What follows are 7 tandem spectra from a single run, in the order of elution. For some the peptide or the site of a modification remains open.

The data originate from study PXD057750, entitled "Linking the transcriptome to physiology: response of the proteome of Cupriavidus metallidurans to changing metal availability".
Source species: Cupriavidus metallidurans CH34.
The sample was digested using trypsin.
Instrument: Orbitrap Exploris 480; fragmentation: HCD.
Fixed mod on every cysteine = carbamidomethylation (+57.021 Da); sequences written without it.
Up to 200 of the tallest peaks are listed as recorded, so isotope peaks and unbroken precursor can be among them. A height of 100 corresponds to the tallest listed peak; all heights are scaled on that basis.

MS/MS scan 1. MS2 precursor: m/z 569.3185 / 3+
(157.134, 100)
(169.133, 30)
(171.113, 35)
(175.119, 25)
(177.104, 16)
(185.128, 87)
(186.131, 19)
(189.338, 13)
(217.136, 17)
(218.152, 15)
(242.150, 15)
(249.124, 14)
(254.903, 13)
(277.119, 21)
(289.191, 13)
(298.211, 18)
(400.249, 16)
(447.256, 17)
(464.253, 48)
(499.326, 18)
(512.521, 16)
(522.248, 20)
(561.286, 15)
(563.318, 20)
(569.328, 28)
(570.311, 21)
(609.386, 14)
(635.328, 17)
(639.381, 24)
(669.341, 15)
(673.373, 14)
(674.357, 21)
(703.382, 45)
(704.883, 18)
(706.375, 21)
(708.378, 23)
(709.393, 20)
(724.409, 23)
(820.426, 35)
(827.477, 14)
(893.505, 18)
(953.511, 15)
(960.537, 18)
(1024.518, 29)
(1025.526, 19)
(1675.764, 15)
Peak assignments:
  218.152 y2 +AK
  289.191 y3 +A
  703.382 y7
  953.511 y9 +HL
  669.341 y15(2+)
  704.883 y16(2+) +A
  185.128 b2 +AI
  298.211 b3 +I
  709.393 b16(2+)
  639.381 y7-CH4SO
  157.134 a2
  563.318 precursor-H2O(3+)
  242.150 internal IAG
  186.131 b2+i
Candidates:
  AIIAGAGGAAHLPGM[Oxidation]IAAK	90%
Looks chimeric with: LGFEQVGLM[Oxidation]K (2+, m/z 569.30): b2 171.113, y4 464.253, b6 674.357, y7 820.426, y9 1024.518

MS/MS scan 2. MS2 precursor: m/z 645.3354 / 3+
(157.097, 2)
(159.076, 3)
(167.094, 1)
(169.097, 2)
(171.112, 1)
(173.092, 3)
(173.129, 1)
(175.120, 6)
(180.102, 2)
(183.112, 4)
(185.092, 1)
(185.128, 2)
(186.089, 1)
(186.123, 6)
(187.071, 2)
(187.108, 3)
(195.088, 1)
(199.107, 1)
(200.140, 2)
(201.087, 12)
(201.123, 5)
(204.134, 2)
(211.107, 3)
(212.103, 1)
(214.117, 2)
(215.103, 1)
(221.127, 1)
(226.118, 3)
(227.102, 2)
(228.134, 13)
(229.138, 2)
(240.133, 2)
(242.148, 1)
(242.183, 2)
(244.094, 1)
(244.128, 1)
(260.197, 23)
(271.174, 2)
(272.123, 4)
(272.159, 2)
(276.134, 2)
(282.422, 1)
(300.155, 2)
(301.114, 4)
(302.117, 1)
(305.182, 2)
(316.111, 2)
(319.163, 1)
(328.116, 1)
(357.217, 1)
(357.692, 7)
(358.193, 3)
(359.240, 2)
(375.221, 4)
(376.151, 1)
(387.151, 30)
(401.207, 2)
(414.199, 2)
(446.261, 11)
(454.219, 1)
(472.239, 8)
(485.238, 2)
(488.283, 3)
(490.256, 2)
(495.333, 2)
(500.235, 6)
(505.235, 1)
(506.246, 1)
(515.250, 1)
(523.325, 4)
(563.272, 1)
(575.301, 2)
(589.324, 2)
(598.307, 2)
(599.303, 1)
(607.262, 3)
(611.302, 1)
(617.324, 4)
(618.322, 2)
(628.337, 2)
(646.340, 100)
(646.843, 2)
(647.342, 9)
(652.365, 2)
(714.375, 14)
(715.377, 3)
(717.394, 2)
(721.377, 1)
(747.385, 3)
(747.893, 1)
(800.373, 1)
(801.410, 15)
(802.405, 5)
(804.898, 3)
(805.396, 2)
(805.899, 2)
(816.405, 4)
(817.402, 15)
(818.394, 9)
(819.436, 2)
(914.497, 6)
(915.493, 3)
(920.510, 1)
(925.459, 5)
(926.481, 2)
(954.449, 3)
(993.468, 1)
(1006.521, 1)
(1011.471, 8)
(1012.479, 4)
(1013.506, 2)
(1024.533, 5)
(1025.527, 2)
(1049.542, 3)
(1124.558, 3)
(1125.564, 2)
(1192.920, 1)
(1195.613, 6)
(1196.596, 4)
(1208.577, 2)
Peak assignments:
  175.120 y1 +R
  607.262 y6
  817.402 y8 +PI
  954.449 y9 +H
  1011.471 y10 +G
  506.246 y10(2+)
  1124.558 y11 +I
  1195.613 y12 +A
  598.307 y12(2+)
  747.385 y16(2+)
  228.134 b2 +IN
  800.373 y8-NH3
  993.468 y10-H2O
  211.107 b2-NH3
  200.140 a2
  229.138 b2+i
  747.893 y16(2+)+i
  1012.479 y10+i
  1125.564 y11+i
Candidates:
  INVNGGAIAIGHPIGASGCR	90%

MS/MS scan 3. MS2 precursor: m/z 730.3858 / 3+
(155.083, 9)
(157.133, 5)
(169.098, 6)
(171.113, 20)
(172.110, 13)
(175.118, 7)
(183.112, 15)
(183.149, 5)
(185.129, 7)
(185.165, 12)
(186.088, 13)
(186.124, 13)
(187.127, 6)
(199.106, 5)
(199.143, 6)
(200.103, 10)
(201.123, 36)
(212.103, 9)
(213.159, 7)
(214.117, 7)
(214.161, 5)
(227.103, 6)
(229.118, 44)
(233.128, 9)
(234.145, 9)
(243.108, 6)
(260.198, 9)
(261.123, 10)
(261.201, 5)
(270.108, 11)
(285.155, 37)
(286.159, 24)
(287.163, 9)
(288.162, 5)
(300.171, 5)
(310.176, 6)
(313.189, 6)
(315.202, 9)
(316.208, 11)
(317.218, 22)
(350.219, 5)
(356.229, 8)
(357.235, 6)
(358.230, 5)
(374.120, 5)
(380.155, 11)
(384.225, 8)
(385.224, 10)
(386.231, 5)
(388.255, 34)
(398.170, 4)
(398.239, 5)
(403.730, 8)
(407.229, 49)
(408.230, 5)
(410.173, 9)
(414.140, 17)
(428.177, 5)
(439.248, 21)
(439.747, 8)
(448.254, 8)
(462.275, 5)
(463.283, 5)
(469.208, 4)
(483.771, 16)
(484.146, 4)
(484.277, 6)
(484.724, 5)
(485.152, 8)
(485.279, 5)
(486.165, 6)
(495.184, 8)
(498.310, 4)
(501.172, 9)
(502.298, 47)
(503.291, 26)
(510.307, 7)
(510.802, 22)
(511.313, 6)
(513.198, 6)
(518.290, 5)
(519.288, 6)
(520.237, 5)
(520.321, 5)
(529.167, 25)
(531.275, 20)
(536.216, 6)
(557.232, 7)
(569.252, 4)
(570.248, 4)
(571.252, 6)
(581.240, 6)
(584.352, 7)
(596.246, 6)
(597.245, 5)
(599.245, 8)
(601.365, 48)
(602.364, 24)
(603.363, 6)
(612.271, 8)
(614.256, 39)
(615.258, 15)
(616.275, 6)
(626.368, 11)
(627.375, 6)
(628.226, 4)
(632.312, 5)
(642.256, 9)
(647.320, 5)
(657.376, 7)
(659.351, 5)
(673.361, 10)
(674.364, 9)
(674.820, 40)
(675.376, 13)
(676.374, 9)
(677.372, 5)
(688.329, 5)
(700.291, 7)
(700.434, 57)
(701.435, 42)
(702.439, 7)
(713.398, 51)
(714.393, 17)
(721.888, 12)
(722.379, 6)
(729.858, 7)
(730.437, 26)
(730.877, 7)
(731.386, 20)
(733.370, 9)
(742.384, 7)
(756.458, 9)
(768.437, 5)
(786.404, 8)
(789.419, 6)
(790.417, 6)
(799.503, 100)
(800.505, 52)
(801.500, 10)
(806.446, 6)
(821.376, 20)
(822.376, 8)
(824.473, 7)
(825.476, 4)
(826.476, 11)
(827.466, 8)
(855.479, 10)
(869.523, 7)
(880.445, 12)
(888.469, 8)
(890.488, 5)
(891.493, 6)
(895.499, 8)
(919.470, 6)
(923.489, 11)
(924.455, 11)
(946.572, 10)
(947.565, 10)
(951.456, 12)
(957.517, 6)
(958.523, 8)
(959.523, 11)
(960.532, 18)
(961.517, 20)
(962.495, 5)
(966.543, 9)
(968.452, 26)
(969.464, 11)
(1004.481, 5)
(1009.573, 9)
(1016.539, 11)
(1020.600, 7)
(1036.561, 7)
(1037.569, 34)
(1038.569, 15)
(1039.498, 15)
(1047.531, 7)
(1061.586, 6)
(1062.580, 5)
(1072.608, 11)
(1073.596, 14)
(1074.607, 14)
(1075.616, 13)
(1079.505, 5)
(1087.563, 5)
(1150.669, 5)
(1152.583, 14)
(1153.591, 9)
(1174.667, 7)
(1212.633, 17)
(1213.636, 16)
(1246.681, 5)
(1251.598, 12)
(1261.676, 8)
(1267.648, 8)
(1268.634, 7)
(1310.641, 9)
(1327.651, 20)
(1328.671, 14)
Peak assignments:
  518.290 y4
  821.376 y7 +GMD
  968.452 y8 +F
  484.724 y8(2+)
  1039.498 y9 +A
  1152.583 y10 +L
  626.368 b5
  824.473 b7 +PT
  895.499 b8 +A
  448.254 b8(2+)
  966.543 b9 +A
  483.771 b9(2+)
  1037.569 b10 +A
  519.288 b10(2+)
  1150.669 b11 +L
  713.398 b14(2+) +AFG
  957.517 b18(2+)
  674.820 y13-NH3(2+)
  806.446 b7-H2O
  403.730 b7-H2O(2+)
  439.248 b8-H2O(2+)
  439.747 b8-H2O(2+)+i
  627.375 b5+i
  822.376 y7+i
  825.476 b7+i
  1038.569 b10+i
  1153.591 y10+i
Candidates:
  RIINEPTAAALAFGMDKNEK	90%

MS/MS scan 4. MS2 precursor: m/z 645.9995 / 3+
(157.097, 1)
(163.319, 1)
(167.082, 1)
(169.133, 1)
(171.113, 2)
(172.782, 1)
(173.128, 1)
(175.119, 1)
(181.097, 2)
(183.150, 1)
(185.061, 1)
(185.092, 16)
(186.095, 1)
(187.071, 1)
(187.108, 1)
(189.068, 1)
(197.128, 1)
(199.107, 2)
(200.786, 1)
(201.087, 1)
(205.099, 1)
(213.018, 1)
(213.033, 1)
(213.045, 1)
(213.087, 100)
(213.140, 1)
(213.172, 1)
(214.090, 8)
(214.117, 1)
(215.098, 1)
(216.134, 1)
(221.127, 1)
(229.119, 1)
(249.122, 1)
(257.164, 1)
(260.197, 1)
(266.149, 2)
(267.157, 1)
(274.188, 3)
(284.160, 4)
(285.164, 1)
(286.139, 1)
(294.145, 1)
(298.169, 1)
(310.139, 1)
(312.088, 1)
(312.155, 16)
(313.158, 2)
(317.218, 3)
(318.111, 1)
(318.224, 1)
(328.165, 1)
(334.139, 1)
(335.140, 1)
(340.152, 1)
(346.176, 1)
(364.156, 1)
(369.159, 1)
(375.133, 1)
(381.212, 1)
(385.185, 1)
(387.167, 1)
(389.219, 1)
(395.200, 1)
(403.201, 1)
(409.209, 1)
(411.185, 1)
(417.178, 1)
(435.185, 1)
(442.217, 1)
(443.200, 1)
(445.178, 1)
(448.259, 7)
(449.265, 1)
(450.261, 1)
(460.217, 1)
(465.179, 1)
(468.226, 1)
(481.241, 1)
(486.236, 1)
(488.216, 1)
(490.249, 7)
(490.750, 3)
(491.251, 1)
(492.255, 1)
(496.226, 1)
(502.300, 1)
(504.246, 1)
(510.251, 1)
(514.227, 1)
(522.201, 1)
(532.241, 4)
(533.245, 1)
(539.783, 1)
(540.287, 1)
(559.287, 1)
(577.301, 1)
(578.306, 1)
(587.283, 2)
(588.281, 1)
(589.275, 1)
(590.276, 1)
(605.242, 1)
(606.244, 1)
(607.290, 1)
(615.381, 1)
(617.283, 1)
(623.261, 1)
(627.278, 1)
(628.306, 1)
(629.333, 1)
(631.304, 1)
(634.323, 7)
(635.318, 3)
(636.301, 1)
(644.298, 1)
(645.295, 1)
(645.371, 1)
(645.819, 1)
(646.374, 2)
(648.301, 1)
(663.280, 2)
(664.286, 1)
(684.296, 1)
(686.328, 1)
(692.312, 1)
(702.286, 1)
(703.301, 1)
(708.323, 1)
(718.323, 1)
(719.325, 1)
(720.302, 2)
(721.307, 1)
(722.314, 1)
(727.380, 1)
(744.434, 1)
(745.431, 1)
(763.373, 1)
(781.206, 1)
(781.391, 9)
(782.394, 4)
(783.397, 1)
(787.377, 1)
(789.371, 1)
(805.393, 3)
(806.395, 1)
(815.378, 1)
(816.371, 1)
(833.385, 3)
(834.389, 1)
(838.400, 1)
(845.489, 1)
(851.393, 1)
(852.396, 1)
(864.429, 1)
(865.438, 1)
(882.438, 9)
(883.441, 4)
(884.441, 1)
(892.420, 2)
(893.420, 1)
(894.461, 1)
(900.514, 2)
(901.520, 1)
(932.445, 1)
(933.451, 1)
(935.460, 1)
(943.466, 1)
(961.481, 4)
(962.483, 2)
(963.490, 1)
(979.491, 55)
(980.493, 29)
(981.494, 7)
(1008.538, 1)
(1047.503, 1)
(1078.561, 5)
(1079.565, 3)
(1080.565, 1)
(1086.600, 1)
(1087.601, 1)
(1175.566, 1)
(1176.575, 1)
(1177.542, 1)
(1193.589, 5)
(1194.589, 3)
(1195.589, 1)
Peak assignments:
  175.119 y1 +R
  274.188 y2 +V
  389.219 y3 +D
  502.300 y4 +I
  615.381 y5 +I
  744.434 y6 +E
  900.514 y8 +GV
  1086.600 y10 +SV
  157.097 b2 +VG
  488.216 b5 +MAE
  257.164 y2-NH3
  745.431 y6+i
  901.520 y8+i
  1087.601 y10+i
Candidates:
  VGMAEYAQSVGVEIIDVR	60%

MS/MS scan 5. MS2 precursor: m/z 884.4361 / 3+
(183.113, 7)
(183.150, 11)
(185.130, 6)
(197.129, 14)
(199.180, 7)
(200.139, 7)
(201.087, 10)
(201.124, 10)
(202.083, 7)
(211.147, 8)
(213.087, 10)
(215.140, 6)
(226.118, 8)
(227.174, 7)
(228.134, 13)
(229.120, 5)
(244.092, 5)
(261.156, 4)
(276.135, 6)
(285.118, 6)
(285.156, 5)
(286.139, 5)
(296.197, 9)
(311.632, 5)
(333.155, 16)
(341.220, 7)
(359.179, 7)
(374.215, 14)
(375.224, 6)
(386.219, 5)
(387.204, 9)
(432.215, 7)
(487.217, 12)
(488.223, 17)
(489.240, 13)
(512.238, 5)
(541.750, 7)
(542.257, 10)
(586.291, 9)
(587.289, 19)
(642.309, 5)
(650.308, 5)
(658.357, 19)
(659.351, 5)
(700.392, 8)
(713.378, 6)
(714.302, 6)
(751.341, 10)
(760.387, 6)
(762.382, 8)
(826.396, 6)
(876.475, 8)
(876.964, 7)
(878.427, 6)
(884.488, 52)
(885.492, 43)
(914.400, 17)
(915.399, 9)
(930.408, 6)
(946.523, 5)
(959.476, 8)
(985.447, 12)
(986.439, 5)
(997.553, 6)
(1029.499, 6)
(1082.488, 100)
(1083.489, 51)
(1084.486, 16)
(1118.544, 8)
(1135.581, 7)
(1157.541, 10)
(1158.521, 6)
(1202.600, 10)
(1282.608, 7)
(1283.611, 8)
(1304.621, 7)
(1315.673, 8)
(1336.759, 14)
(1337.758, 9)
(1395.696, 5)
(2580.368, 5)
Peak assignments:
  374.215 y3 +AQR
  489.240 y4 +D
  751.341 y6 +FD
  914.400 y7 +Y
  985.447 y8 +A
  1082.488 y9 +P
  541.750 y9(2+)
  1282.608 y11 +TV
  1395.696 y12 +I
  201.087 b2 +AE
  930.408 b9
  1157.541 b12 +VGA
  878.427 precursor-H2O(3+)
  228.134 internal VGA
  286.139 internal LGD
  341.220 internal LVGA
  915.399 y7+i
  1083.489 y9+i
  1084.486 y9+2i
  1283.611 y11+i
Candidates:
  AEDSLGDELVGAVITVPAYFDDAQR	90%

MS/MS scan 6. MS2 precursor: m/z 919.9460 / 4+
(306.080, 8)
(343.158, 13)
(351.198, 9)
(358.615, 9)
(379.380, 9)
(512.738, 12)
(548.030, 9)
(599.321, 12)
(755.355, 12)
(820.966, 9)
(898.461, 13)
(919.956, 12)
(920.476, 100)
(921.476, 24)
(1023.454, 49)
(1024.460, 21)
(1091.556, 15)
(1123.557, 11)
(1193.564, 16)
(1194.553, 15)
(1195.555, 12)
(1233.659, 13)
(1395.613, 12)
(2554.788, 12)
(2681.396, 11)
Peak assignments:
  1023.454 y9
  1193.564 y11 +GL
  1233.659 y24(2+)
  1395.613 b13
  1024.460 y9+i
Candidates:
  LIGDSGEYTCDALIIATGASAQYLGLPSEEAFMGR	60%

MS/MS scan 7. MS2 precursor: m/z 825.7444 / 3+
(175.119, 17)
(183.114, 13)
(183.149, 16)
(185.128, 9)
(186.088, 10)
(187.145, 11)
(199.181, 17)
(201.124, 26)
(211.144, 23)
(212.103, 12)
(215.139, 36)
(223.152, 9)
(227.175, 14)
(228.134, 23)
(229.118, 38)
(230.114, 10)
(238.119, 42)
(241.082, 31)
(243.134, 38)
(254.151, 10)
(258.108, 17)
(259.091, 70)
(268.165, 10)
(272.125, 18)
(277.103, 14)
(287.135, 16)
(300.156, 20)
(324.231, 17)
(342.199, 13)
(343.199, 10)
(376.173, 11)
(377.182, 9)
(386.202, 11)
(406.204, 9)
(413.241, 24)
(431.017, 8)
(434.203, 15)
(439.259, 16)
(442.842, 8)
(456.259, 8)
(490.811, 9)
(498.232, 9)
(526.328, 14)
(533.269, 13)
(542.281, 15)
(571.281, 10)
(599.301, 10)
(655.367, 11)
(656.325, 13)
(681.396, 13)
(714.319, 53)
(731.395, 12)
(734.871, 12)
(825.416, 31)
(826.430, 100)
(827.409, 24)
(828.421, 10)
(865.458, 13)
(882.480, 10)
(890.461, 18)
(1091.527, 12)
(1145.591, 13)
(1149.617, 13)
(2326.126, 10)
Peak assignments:
  277.103 y2 +EE
  376.173 y3 +V
  227.175 b2 +LL
  342.199 b3 +D
  413.241 b4 +A
  526.328 b5 +L
  655.367 b6 +E
  882.480 b8 +NL
  259.091 y2-H2O
  865.458 b8-NH3
  199.181 a2
  287.135 internal TNA
  300.156 internal LDA
  386.202 internal TNAV
  434.203 internal FTNA
Candidates:
  LLDALENLDDVQEVFTNAVVEE	90%